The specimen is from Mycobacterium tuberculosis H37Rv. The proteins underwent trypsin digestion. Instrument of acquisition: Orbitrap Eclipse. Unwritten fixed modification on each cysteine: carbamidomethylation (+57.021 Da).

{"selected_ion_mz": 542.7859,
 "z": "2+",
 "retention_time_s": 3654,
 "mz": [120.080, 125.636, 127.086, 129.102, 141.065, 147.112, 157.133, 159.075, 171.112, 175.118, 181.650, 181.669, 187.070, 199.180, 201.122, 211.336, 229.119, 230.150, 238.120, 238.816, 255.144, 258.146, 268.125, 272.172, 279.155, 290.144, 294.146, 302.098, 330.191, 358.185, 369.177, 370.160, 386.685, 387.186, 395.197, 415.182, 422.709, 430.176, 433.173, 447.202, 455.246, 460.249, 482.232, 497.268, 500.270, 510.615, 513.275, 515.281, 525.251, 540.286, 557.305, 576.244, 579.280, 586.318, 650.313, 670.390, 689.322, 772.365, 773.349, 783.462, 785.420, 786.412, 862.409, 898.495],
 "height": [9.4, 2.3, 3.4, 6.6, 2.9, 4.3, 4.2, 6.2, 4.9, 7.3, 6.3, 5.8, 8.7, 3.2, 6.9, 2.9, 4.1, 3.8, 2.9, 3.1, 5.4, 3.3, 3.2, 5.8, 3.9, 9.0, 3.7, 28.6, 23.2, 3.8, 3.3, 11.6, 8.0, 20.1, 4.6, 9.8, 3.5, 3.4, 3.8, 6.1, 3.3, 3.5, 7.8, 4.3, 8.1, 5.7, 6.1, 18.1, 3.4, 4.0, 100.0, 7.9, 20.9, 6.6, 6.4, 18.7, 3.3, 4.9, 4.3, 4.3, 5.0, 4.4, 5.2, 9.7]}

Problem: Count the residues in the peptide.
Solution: A total of 10 residues.

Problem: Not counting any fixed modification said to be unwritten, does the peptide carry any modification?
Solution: No modification to report.

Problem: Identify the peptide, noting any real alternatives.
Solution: {"GEDLLPSTPR": "99%"}

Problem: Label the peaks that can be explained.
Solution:
557.31,y5
302.10,b3
387.19,a4
670.39,y6
415.18,b4
898.50,y8
187.07,b2
175.12,y1
201.12,internal DL-28
159.08,a2
272.17,y2
255.14,y2-17
783.46,y7
229.12,internal DL
540.29,y5-17
279.16,y5^2+
460.25,y4

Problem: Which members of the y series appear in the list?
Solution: y1, y2, y4, y5, y6, y7 and y8.

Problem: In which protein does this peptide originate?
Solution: Glutamate--tRNA ligase (gltX, P9WFV9), residues 215 to 224.

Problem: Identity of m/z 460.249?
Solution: m/z 460.249 represents y4, namely the last 4 residues (STPR), charge 1+.